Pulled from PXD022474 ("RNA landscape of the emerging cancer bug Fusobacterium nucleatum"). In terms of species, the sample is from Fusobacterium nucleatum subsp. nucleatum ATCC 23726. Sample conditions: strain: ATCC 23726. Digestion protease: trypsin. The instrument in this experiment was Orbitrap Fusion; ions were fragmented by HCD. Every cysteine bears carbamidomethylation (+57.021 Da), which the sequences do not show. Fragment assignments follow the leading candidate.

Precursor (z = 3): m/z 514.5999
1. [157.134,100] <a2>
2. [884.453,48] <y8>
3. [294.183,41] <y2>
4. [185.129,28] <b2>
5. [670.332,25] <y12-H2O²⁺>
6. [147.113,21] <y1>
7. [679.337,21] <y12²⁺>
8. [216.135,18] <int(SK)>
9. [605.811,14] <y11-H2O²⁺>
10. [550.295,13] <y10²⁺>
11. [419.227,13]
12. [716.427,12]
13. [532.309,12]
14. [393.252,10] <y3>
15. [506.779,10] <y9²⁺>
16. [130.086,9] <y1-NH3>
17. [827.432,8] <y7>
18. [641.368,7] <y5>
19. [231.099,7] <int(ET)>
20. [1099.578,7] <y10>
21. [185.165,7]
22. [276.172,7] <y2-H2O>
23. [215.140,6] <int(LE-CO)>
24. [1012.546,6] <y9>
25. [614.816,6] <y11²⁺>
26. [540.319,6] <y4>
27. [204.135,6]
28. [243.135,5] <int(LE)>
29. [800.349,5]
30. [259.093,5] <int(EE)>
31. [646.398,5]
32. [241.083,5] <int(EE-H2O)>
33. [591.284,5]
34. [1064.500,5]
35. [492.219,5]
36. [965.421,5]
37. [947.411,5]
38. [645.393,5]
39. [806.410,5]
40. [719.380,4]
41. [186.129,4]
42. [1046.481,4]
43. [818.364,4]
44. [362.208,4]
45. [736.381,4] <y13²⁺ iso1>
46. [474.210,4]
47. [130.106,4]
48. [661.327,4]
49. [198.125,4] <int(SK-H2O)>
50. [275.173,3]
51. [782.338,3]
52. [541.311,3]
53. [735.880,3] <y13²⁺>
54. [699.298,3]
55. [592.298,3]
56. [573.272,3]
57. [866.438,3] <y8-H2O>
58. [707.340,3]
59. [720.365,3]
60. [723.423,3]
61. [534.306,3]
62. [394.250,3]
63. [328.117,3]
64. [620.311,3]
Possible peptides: {"ALEESKGGETFVFK": "confident, 99%"}
Mods: none
Mass error: +0.4 ppm
Explained intensity: 73%
Bonds covered: 12 of 13
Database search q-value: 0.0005
Source protein: UDP-N-acetylglucosamine 4,6-dehydratase (pseB, D5RFG3)
Location: 221-234
Measured neutral mass: 1540.778 Da
Stretches of unproven order: G8-E9